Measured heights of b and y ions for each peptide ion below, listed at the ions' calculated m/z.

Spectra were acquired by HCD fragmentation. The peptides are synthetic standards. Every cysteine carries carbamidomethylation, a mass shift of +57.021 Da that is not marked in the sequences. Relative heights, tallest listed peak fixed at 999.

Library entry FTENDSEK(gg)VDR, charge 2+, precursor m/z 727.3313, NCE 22
175.119	190	y1
249.123	370	b2
290.146	390	y2
378.166	140	b3
389.214	300	y3
492.209	160	b4
538.752	110	y8 2+
603.273	999	y9 2+
607.236	390	b5
631.352	310	y4
653.797	759	y10 2+
694.268	50	b6
760.395	190	y5
823.310	120	b7
847.427	629	y6
962.454	400	y7
1065.448	180	b8
1076.497	639	y8
1164.517	240	b9
1205.539	539	y9
1279.544	150	b10
1306.587	50	y10

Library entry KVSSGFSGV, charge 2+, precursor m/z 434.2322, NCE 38
118.086	999	y1
175.108	873	y2
228.171	84	b2
262.140	84	y3
315.203	56	b3
402.235	42	b4
459.256	310	b5
606.325	127	b6
693.357	28	b7
750.378	28	b8

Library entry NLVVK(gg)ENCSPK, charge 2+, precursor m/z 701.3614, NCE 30
147.113	20	y1
228.134	669	b2
244.166	150	y2
327.203	639	b3
331.198	80	y3
426.271	60	b4
488.729	130	y7 2+
491.228	70	y4
538.264	290	y8 2+
579.782	10	b9 2+
587.798	310	y9 2+
605.271	160	y5
644.340	180	y10 2+
668.409	30	b5
734.314	410	y6
976.452	669	y7
1075.520	999	y8
1158.557	20	b9
1174.589	460	y9

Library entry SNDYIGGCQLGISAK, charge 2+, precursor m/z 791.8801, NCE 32
147.113	70	y1
202.082	230	b2
218.150	60	y2
305.182	270	y3
317.109	999	b3
418.266	60	y4
475.287	270	y5
480.173	230	b4
552.298	10	y11 2+
588.372	120	y6
593.257	40	b5
716.430	40	y7
876.461	50	y8
933.482	160	y9
990.504	969	y10
1103.588	310	y11
1266.651	60	y12
1381.678	40	y13

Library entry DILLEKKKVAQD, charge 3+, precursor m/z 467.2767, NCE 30
134.045	71	y1
229.118	143	b2
262.103	20	y2
333.140	20	y3
342.202	31	b3
408.751	51	y7 2+
455.286	10	b4
473.272	61	y8 2+
529.814	224	y9 2+
560.304	31	y5
586.356	999	y10 2+
633.893	20	b11 2+
642.898	20	y11 2+
688.399	41	y6
816.494	31	y7
945.536	31	y8

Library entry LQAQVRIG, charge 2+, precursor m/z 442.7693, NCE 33
189.123	10	y2
242.150	160	b2
313.187	30	b3
345.224	80	y3
444.293	110	y4
572.352	170	y5
643.389	999	y6
771.447	150	y7

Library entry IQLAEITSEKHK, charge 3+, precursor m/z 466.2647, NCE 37
147.113	250	y1
242.150	759	b2
284.172	949	y2
314.674	40	y5 2+
355.234	110	b3
365.198	90	y6 2+
412.267	310	y3
421.740	80	y7 2+
426.271	50	b4
486.261	90	y8 2+
521.780	100	y9 2+
541.309	170	y4
555.314	80	b5
578.322	30	y10 2+
628.341	500	y5
729.389	999	y6
842.473	410	y7
971.516	230	y8
1042.553	260	y9
1155.637	10	y10

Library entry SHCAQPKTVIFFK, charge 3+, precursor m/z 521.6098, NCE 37
147.113	500	y1
225.098	999	b2
294.181	410	y2
385.129	310	b3
441.250	280	y3
455.714	70	b8 2+
456.166	240	b4
490.302	20	y8 2+
505.248	80	b9 2+
554.334	160	y4
561.790	20	b10 2+
584.225	480	b5
653.402	70	y5
669.866	60	y11 2+
681.277	20	b6
754.450	200	y6
809.372	30	b7
882.545	50	y7
979.598	140	y8
1009.488	30	b9
1122.572	20	b10

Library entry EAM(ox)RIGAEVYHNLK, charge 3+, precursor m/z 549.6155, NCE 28
147.113	214	y1
201.087	128	b2
256.153	128	y4 2+
260.197	57	y2
337.685	428	y5 2+
373.187	57	b7 2+
374.240	271	y3
387.219	385	y6 2+
437.708	171	b8 2+
451.740	171	y7 2+
487.259	128	y8 2+
504.223	29	b4
511.299	628	y4
515.769	100	y9 2+
572.311	43	y10 2+
617.308	29	b5
637.303	57	b11 2+
650.362	114	y11 2+
674.362	999	y5
694.325	114	b12 2+
723.880	271	y12 2+
745.366	100	b7
750.867	114	b13 2+
759.398	143	y13 2+
773.430	328	y6
874.409	257	b8
902.473	114	y7
973.510	114	y8
1030.532	57	y9
1136.541	29	b10

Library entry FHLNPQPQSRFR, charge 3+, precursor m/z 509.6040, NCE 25
285.135	340	b2
395.720	10	y6 2+
398.219	100	b3
508.275	270	y8 2+
512.262	50	b4
565.297	350	y9 2+
621.839	999	y10 2+
690.368	30	y11 2+

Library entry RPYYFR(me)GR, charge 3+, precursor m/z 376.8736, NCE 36
175.119	350	y1
201.632	10	y3 2+
232.140	360	y2
254.161	180	b2
275.166	50	y4 2+
356.698	170	y5 2+
417.224	440	b3
438.230	380	y6 2+
477.751	40	b7 2+
486.756	999	y7 2+
580.288	180	b4
712.389	60	y5
727.356	60	b5
875.452	50	y6

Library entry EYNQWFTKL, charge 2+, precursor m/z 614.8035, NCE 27
132.102	190	y1
260.197	959	y2
293.113	300	b2
361.245	779	y3
407.156	100	b3
468.751	70	y7 2+
508.313	929	y4
535.215	140	b4
694.392	959	y5
721.294	150	b5
822.451	230	y6
868.362	100	b6
936.494	999	y7
969.410	70	b7
1099.557	70	y8